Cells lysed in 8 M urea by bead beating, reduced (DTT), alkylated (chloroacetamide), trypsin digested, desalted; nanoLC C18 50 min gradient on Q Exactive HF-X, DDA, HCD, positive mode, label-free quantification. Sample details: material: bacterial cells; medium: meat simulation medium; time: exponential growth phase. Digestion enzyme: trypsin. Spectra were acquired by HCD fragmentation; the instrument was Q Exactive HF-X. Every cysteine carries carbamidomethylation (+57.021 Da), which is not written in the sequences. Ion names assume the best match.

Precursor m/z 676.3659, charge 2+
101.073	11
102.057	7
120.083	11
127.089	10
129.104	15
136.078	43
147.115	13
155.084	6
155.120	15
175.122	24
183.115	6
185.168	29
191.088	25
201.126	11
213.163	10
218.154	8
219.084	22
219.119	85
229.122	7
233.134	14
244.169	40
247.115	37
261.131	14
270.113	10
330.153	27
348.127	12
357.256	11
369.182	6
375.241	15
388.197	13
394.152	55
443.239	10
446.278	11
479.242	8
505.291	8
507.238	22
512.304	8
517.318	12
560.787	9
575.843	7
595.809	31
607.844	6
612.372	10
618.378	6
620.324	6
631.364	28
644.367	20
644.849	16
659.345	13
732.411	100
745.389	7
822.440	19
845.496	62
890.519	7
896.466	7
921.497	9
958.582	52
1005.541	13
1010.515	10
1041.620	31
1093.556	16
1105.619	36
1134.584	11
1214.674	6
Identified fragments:
- 175.122: y1
- 375.241: y3
- 446.278: y4
- 517.318: y5
- 631.364: y6
- 732.411: y7
- 845.496: y8
- 958.582: y9
- 1105.619: y10
- 247.115: b2
- 394.152: b3
- 507.238: b4
- 620.324: b5
- 1041.620: y10-CH4SO
- 183.115: b2-CH4SO
- 330.153: b3-CH4SO
- 443.239: b4-CH4SO
- 219.119: a2
- 479.242: a4
- 644.367: p-CH4SO++
- 201.126: int(SI)
- 233.134: int(M[Oxidation]L-CO)
- 261.131: int(M[Oxidation]L)
Candidate peptides:
- M[Oxidation]VM[Oxidation]LLTNAASIR: very high, 99%
Molecular formula: C56H102N16O18S2
Error: +12.8 ppm
Share of listed intensity explained: 56%
Source protein: Lysine--tRNA ligase (lysS, A0A291BXU3)
Position in protein: 482-493
Organism: Brochothrix thermosphacta
Measured neutral mass: 1350.717 Da